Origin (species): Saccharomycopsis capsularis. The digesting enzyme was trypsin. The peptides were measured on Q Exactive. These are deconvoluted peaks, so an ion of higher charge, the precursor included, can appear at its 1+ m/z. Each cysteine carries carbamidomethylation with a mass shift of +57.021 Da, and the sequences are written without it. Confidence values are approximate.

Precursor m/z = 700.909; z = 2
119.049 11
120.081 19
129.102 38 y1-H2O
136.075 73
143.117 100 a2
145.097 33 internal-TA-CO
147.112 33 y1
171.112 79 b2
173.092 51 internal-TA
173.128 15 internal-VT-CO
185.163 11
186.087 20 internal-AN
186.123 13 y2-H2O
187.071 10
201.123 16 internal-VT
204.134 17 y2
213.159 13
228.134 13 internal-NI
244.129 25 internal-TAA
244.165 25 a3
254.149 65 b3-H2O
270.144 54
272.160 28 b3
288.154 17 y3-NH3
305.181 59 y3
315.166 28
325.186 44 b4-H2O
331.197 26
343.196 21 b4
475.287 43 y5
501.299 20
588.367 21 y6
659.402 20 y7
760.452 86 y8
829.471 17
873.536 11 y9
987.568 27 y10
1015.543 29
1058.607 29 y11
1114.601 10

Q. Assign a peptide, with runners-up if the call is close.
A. AVTAANITALGITGK
Confidence in the match: near certain

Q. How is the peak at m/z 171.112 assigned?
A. At m/z 171.112 the ion is b2, which denotes the first 2 residues (AV), charge 1+.

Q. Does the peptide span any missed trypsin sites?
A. Zero.

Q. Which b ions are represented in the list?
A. b2, b3 and b4.